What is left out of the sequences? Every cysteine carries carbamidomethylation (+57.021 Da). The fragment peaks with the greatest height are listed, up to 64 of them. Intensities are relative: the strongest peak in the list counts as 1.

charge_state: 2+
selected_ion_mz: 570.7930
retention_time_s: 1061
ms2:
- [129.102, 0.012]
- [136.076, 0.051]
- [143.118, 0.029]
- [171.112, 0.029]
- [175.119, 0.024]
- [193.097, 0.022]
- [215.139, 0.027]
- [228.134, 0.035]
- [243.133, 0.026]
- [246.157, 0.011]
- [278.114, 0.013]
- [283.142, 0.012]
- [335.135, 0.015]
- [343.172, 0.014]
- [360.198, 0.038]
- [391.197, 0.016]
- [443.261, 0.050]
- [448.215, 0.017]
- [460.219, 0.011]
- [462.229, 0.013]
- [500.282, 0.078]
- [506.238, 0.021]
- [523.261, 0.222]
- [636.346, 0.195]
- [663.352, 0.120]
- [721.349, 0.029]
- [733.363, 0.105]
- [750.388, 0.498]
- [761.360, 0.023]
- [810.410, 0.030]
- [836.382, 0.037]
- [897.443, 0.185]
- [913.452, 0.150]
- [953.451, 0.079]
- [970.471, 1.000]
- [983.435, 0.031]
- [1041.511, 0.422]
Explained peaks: {"imm. Y": 136.076, "a(2)": 143.118, "b(2)": 171.112, "y(1)": 175.119, "b(3)": 228.134, "y(2)": 246.157, "int. YN": 278.114, "int. GYN": 335.135, "y(3)-NH3": 343.172, "y(3)": 360.198, "b(4)": 391.197, "int. GYNL": 448.215, "y(4)-NH3": 506.238, "y(4)": 523.261, "y(5)": 636.346, "y(6)-NH3": 733.363, "y(6)": 750.388, "y(7)": 913.452, "y(8)-NH3": 953.451, "y(8)": 970.471, "y(9)": 1041.511}
Interpretation: VAGYNLYNAR
Estimated confidence: confident, 99%
Formula: C51H77N15O15; Error: -0.8 ppm; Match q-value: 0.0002; Order not fixed by the main ion series: none

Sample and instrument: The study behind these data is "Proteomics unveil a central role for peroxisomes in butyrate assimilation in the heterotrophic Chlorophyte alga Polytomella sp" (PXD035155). Species sampled: Polytomella sp. SAG 198.80. Experimental condition: strain: SAG 198.80; material: cells; medium: HAP medium with acetate (1 gC/L); time: exponential growth phase. Peptides were produced with trypsin as the protease. The mass spectrometer used for acquisition was Q Exactive HF.